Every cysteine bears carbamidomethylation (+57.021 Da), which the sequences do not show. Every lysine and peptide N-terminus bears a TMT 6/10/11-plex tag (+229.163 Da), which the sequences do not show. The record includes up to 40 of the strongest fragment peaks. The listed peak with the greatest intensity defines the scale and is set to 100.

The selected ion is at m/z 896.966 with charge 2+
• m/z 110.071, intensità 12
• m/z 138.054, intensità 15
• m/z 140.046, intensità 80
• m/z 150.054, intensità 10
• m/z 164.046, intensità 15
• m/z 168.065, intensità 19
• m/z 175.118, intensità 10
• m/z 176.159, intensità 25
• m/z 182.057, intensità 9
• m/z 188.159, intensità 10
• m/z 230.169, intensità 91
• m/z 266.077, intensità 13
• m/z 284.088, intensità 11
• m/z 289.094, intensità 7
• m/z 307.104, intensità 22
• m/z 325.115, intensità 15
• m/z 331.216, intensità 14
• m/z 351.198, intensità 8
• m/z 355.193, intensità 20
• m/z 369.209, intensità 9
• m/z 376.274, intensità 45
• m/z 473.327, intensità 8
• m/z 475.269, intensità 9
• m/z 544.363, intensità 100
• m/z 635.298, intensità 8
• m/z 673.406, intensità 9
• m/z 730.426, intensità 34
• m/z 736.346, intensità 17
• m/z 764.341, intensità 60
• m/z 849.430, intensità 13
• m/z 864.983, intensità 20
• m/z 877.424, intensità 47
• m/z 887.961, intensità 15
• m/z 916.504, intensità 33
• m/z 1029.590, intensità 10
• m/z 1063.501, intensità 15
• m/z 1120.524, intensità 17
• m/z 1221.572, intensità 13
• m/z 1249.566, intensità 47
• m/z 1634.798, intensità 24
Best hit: TGSCEIWGEPAK
How sure: confident
PTMs: only the fixed ones
Elemental formula: C73[13C]8H127N17[15N]2O24S
Monoisotopic mass: 1791.9231 Da
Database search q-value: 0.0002
Taxon: Nematostella vectensis
Neutral mass: 1791.917 Da
Order not shown by the fragments: G2-S3, P10-A11
Assignments:
y1+: 376.274
y3+: 544.363
y4+: 673.406
y5+: 730.426
y6+: 916.504
y7+: 1029.590
b1+: 331.216
b3+: 475.269
b4+: 635.298
b5+: 764.341
b6+: 877.424
b7+: 1063.501
b8+: 1120.524
b9+: 1249.566
a5+: 736.346
a6+: 849.430
a9+: 1221.572
p-H2O++: 887.961
cleaved tag: 230.169

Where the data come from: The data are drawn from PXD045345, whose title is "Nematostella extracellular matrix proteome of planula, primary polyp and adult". Origin (species): Nematostella vectensis. Experimental condition: material: decellularized mesoglea (extracellular matrix). The proteins had been digested by trypsin. Instrument | Q Exactive.